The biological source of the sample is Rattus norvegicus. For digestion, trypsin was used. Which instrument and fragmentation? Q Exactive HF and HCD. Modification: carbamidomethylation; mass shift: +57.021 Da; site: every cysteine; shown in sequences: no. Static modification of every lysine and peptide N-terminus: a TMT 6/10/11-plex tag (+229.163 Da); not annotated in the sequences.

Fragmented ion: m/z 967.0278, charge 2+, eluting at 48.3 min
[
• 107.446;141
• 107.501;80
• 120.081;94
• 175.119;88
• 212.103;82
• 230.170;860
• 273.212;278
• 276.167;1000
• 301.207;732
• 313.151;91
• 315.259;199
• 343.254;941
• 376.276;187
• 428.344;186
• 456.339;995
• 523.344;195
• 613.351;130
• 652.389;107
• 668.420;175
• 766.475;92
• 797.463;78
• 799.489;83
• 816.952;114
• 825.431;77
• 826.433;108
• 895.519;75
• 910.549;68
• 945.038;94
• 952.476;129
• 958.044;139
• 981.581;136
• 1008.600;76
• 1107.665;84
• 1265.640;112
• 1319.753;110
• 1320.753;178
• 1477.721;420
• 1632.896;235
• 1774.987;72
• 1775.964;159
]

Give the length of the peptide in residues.
Length: 15 residues.

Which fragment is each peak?
y1+ (175.119), cleaved tag (230.170), y2+ (276.167), a1+ (315.259), b1+ (343.254), a2+ (428.344), b2+ (456.339), b4+ (668.420), b5+ (797.463), b6+ (910.549), y8+ (952.476), b7+ (981.581), y11+ (1265.640), y13+ (1477.721)

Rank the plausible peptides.
LIPDELAPTYSLDTR, almost certain